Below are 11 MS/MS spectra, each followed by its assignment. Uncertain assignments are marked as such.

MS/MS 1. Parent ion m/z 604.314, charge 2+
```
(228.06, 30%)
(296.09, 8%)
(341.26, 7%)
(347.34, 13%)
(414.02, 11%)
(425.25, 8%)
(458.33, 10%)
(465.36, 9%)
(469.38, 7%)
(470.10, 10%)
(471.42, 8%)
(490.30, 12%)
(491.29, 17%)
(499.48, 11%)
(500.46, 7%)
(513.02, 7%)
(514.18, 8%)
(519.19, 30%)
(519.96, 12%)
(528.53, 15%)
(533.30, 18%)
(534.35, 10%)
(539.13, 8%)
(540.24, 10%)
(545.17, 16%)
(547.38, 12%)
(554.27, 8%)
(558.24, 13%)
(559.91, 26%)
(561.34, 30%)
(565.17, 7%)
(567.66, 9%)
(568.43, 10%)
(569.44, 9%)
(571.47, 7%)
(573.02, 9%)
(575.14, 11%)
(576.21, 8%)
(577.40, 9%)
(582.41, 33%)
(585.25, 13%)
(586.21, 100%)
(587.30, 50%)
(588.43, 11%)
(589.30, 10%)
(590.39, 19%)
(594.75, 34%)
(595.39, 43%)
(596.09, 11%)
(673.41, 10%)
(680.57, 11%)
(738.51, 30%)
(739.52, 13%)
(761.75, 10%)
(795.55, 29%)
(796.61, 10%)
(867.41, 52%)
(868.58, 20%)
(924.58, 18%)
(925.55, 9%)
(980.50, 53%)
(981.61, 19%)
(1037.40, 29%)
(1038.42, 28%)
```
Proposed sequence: unassigned
Observed mass: 1206.613 Da

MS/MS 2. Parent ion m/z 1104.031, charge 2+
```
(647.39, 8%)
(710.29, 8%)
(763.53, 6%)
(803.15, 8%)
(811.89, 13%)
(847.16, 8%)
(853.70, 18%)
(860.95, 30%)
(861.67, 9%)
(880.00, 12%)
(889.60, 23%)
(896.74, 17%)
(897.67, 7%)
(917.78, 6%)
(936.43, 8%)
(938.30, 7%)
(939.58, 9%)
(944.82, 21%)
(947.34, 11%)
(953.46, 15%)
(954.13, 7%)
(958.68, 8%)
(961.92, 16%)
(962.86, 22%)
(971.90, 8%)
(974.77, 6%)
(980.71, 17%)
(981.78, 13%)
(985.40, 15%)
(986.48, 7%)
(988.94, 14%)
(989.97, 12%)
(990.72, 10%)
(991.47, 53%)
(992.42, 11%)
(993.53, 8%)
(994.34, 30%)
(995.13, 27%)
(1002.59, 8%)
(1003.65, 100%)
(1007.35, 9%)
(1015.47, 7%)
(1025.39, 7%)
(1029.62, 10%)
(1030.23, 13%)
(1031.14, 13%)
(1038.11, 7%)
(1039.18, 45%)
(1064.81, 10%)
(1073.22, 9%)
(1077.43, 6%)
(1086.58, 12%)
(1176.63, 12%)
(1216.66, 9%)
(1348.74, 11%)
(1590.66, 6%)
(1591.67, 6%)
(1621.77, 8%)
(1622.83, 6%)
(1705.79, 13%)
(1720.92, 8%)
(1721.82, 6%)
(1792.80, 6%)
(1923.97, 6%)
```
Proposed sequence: [Carbamidomethyl]-LNPHKDNDGGAGDLEDSLVAL 0.55 / LNPH[Carbamidomethyl]KDNDGGAGDLEDSLVAL 0.10 / anything else 0.35
Observed mass: 2206.047 Da
Marked peaks for the first candidate: 974.77 is y9 | 1216.66 is y13 | 961.92 is y19^2 | 647.39 is b5 | 991.47 is b8 | 1176.63 is b11 | 1348.74 is b13 | 1590.66 is b15 | 1705.79 is b16 | 1792.80 is b17 | 1077.43 is a10 | 992.42 is b8 iso1 | 1591.67 is b15 iso1

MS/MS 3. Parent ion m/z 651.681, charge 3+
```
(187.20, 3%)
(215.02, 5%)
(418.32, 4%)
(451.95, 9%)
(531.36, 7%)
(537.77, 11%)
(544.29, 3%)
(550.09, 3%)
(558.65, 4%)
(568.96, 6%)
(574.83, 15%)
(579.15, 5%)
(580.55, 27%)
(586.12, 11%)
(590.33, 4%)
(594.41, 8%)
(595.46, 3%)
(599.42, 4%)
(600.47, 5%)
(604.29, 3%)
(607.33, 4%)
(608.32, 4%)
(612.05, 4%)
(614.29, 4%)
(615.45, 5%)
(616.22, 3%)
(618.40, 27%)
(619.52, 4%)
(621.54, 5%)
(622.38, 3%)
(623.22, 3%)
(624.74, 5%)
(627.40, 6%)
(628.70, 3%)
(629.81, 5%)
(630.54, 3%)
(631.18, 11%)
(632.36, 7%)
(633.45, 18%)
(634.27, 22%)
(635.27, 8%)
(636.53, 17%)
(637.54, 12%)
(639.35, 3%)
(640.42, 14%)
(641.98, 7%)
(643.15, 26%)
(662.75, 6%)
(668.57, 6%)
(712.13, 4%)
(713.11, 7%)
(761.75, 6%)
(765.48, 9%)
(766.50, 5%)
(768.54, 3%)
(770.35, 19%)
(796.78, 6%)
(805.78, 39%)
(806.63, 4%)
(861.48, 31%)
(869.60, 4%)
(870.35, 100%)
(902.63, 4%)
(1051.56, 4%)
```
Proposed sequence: TLEANTH[Carbamidomethyl]VKHFSLAATR 0.45 / TLEANTHVK[Carbamidomethyl]HFSLAATR 0.25 / anything else 0.30
Observed mass: 1952.021 Da
Marked peaks for the first candidate: 418.32 is y4 | 531.36 is y5 | 618.40 is y6 | 765.48 is y7 | 902.63 is y8 | 451.95 is y8^2 | 713.11 is y12^2 | 770.35 is y13^2 | 805.78 is y14^2 | 537.77 is y14^3 | 870.35 is y15^2 | 580.55 is y15^3 | 215.02 is b2 | 630.54 is b6 | 1051.56 is b9 | 668.57 is b11^2 | 712.13 is b12^2 | 768.54 is b13^2 | 600.47 is y6-18 | 586.12 is b10-18^2 | 187.20 is a2 | 619.52 is y6 iso1 | 766.50 is y7 iso1

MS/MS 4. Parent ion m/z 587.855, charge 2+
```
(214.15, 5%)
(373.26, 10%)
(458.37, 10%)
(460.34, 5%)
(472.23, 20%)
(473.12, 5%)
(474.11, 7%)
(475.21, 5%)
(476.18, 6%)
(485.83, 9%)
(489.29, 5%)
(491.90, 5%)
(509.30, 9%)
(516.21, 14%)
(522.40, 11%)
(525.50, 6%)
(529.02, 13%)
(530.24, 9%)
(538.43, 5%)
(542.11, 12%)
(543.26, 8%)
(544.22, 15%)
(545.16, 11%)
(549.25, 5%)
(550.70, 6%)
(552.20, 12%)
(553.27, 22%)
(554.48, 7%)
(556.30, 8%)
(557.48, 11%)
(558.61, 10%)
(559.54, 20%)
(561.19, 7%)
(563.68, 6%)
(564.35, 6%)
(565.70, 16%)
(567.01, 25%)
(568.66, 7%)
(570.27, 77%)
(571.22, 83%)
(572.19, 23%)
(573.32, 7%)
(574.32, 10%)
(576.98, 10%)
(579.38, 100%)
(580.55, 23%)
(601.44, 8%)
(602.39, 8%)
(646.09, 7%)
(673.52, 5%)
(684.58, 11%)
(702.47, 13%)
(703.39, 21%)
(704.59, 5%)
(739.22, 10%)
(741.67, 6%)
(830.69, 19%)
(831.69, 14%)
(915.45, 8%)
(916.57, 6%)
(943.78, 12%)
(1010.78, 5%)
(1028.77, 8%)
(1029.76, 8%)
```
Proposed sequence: [Carbamidomethyl]-SSIKTVELIK 0.60 / anything else 0.40
Observed mass: 1173.695 Da
Marked peaks: 373.26 is y3 | 601.44 is y5 | 702.47 is y6 | 830.69 is y7 | 943.78 is y8 | 516.21 is y9^2 | 574.32 is b5 | 673.52 is b6 | 915.45 is b8 | 1028.77 is b9 | 684.58 is y6-18 | 214.15 is b2-18 | 556.30 is b5-18 | 557.48 is b5-17 | 1010.78 is b9-18 | 916.57 is b8 iso1

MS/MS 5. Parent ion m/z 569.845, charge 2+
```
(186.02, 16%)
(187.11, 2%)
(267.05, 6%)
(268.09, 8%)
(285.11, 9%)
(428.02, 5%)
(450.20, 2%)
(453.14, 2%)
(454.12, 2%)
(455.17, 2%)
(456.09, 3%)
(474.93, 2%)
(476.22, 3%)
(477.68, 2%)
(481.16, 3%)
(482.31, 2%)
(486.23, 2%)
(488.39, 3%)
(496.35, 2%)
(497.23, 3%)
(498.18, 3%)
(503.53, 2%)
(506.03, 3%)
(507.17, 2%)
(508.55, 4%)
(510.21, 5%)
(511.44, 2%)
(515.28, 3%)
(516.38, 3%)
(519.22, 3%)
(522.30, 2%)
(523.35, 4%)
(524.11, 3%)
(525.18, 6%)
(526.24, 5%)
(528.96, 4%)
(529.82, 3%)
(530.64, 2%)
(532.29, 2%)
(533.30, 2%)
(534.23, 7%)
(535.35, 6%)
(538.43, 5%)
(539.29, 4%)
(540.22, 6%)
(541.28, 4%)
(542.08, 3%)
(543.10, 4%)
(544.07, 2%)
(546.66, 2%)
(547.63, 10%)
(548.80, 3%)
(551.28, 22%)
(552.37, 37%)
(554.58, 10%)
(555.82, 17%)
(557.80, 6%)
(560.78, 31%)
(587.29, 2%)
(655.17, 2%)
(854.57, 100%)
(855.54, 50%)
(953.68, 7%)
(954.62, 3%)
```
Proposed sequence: K[Carbamidomethyl]VPAVPETLK 0.50 / [Carbamidomethyl]-KVPAVPETLK 0.35
Species: Mus musculus
Observed mass: 1137.675 Da
Marked peaks for the first candidate: 587.29 is y5 | 854.57 is y8 | 953.68 is y9 | 285.11 is b2 | 552.37 is b5 | 268.09 is b2-17 | 560.78 is precursor-18^2 | 855.54 is y8 iso1 | 954.62 is y9 iso1

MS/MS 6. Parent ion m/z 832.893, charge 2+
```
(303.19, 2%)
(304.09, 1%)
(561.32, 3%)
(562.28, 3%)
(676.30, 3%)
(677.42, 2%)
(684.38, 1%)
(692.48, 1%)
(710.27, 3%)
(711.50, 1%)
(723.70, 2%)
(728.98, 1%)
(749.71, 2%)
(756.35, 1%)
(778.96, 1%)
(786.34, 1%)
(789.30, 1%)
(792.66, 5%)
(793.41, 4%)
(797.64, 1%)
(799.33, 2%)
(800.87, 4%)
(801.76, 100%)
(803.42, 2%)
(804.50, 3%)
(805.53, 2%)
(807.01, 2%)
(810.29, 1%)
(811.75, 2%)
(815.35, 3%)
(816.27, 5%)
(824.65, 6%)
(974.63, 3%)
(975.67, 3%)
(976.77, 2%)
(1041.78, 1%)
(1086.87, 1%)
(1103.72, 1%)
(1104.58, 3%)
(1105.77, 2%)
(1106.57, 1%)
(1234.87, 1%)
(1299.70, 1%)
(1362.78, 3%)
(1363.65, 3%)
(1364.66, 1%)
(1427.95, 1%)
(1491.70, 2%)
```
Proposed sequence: [Carbamidomethyl]-VM[Oxidation]EEEGLKDEEKR 0.35 / anything else 0.65
Observed mass: 1663.771 Da
Marked peaks: 303.19 is y2 | 561.32 is y4 | 676.30 is y5 | 804.50 is y6 | 974.63 is y8 | 562.28 is b4 | 1104.58 is b9 | 1362.78 is b11 | 805.53 is y6 iso1 | 1105.77 is b9 iso1

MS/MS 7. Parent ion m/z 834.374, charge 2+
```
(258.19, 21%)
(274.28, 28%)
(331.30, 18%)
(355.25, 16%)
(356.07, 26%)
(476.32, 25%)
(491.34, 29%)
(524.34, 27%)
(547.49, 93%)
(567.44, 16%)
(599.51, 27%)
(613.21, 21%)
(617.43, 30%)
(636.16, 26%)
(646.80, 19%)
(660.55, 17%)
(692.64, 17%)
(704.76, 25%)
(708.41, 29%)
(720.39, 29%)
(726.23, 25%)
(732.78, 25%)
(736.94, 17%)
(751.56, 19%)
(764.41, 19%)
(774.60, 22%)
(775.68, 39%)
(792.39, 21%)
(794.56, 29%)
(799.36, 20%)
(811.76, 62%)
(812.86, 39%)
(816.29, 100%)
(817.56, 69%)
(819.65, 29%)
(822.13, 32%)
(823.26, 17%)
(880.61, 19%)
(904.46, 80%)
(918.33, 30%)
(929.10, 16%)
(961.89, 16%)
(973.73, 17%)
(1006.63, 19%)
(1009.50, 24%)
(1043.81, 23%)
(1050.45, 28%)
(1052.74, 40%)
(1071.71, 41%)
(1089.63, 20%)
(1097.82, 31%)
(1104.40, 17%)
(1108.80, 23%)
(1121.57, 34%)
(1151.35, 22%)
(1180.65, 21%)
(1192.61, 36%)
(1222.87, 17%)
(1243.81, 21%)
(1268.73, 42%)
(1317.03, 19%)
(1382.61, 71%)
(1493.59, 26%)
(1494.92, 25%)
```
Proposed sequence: [Carbamidomethyl]-DLDSEFEDLASDVR 0.40 / DLD[Carbamidomethyl]SEFEDLASDVR 0.15 / D[Carbamidomethyl]LDSEFEDLASDVR 0.10 / anything else 0.35
Observed mass: 1666.733 Da
Marked peaks for the first candidate: 274.28 is y2 | 476.32 is y4 | 547.49 is y5 | 660.55 is y6 | 775.68 is y7 | 904.46 is y8 | 1180.65 is y10 | 1382.61 is y12 | 617.43 is b5 | 764.41 is b6 | 1121.57 is b9 | 1192.61 is b10 | 1493.59 is b13 | 599.51 is b5-18 | 258.19 is a2

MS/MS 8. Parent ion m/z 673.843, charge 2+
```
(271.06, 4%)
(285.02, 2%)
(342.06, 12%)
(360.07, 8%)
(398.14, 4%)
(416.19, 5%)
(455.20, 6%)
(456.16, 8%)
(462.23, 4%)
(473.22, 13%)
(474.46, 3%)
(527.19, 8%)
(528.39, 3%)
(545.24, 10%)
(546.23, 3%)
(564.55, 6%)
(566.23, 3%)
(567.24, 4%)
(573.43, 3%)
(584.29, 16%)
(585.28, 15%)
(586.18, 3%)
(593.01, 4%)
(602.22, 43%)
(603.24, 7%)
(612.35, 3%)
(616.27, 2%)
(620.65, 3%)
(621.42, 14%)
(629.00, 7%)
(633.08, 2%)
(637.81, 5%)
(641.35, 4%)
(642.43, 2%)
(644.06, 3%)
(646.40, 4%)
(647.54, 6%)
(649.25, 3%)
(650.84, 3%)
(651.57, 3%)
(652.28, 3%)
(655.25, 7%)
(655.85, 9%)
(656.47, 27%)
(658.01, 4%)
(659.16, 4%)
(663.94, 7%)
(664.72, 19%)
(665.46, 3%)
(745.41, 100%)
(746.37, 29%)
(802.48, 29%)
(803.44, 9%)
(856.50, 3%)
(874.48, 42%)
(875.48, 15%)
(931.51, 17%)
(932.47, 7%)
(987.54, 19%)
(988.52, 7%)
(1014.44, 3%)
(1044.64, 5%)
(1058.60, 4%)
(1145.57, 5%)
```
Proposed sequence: [Carbamidomethyl]-SGSALEPSVESVK 0.65 / anything else 0.35
Observed mass: 1345.671 Da
Marked peaks: 462.23 is y4 | 745.41 is y7 | 874.48 is y8 | 987.54 is y9 | 1058.60 is y10 | 1145.57 is y11 | 573.43 is y11^2 | 360.07 is b4 | 473.22 is b5 | 602.22 is b6 | 1014.44 is b10 | 856.50 is y8-18 | 271.06 is b3-18 | 342.06 is b4-18 | 455.20 is b5-18 | 456.16 is b5-17 | 584.29 is b6-18 | 664.72 is precursor-18^2 | 603.24 is b6 iso1 | 746.37 is y7 iso1 | 875.48 is y8 iso1 | 988.52 is y9 iso1

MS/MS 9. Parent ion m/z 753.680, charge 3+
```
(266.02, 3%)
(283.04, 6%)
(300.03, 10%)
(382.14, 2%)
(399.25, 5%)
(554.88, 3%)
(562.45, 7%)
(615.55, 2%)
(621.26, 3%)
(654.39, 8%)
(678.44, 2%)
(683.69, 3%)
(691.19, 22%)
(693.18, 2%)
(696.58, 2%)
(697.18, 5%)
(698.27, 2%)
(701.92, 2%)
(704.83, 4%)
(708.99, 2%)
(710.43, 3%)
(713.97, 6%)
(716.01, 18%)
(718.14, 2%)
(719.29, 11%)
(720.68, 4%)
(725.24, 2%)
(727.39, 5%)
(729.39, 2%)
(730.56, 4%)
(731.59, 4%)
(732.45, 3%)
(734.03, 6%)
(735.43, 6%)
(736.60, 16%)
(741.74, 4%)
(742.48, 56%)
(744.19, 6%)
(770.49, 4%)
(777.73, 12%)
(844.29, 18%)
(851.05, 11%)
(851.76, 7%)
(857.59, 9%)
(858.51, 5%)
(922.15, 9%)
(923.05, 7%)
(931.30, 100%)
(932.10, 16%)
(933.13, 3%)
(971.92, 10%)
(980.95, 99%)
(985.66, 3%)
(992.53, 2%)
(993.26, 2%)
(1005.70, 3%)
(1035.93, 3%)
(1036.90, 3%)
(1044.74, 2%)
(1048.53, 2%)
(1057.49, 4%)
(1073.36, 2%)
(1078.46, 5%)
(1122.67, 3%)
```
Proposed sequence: NGQVC[Carbamidomethyl]FSTQDHKPC[Propionamide]NPVEK 0.65 / anything else 0.35
Observed mass: 2258.018 Da
Marked peaks: 857.59 is y7 | 985.66 is y8 | 1122.67 is y9 | 734.03 is y12^2 | 777.73 is y13^2 | 851.05 is y14^2 | 931.30 is y15^2 | 980.95 is y16^2 | 716.01 is y18^3 | 300.03 is b3 | 399.25 is b4 | 701.92 is b12^2 | 992.53 is b17^2 | 922.15 is y15-18^2 | 382.14 is b4-17 | 971.92 is y16-17^2 or y16-18^2 | 858.51 is y7 iso1

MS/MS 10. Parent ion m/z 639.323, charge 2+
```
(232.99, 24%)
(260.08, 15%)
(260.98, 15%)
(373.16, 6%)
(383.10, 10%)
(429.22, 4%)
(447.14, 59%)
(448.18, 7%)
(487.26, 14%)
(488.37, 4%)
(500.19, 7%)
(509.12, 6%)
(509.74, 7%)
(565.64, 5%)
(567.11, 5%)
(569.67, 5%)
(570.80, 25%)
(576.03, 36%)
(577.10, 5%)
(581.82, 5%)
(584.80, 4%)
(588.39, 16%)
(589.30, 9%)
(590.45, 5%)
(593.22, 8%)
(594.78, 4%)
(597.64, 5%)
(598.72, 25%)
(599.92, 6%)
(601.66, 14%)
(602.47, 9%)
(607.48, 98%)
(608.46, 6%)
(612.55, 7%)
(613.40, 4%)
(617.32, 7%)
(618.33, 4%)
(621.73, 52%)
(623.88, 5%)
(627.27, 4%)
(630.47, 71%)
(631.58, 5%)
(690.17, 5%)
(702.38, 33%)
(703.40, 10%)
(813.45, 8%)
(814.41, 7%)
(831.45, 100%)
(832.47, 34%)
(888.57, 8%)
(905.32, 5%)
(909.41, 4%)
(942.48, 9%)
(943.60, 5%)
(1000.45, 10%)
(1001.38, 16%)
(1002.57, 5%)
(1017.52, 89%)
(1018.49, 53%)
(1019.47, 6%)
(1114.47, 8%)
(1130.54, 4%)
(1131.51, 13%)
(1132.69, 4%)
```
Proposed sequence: M[Oxidation]LE[Carbamidomethyl]ENTNILK 0.75 / anything else 0.25
Observed mass: 1276.631 Da
Marked peaks: 260.08 is y2 | 373.16 is y3 | 487.26 is y4 | 588.39 is y5 | 702.38 is y6 | 831.45 is y7 | 1017.52 is y8 | 1130.54 is y9 | 447.14 is b3 | 576.03 is b4 | 690.17 is b5 | 905.32 is b7 | 1131.51 is b9 | 813.45 is y7-18 | 429.22 is b3-18 | 1001.38 is b8-17 | 1114.47 is b9-17 | 232.99 is a2 | 1000.45 is b8-18 or y8-17 | 630.47 is precursor-18^2 | 448.18 is b3 iso1 | 488.37 is y4 iso1 | 577.10 is b4 iso1 | 703.40 is y6 iso1 | 832.47 is y7 iso1 | 1002.57 is b8-17 iso1 | 1132.69 is b9 iso1

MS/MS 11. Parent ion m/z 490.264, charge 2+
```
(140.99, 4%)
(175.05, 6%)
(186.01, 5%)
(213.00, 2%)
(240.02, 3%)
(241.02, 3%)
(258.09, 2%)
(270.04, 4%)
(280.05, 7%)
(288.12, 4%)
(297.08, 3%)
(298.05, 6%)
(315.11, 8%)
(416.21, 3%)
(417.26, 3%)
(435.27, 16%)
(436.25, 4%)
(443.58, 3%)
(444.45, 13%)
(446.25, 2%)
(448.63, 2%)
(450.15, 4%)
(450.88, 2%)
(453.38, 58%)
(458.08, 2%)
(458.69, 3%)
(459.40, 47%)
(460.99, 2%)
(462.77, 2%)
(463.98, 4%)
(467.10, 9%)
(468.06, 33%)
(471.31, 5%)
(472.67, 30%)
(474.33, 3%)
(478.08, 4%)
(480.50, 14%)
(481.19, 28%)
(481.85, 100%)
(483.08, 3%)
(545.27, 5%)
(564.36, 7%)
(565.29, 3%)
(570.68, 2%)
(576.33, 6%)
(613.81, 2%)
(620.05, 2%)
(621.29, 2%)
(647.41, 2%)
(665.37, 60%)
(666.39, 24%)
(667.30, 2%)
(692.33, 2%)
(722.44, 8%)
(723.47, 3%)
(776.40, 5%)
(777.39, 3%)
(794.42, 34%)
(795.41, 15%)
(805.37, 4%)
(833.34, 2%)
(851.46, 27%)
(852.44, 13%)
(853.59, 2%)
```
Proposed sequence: [Carbamidomethyl]-KETEFLR 0.60 / K[Carbamidomethyl]ETEFLR 0.30
Observed mass: 978.513 Da
Marked peaks for the first candidate: 175.05 is y1 | 288.12 is y2 | 435.27 is y3 | 564.36 is y4 | 665.37 is y5 | 794.42 is y6 | 315.11 is b2 | 416.21 is b3 | 545.27 is b4 | 692.33 is b5 | 805.37 is b6 | 417.26 is y3-18 | 647.41 is y5-18 | 776.40 is y6-18 | 297.08 is b2-18 | 298.05 is b2-17 | 481.19 is precursor-18^2 | 436.25 is y3 iso1 | 565.29 is y4 iso1 | 666.39 is y5 iso1 | 795.41 is y6 iso1

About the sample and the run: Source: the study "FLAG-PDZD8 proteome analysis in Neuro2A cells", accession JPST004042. The sample was taken from Mus musculus. Protease used: trypsin. For these measurements the instrument was LTQ Orbitrap. Expect fragment mass errors of up to 0.5 m/z.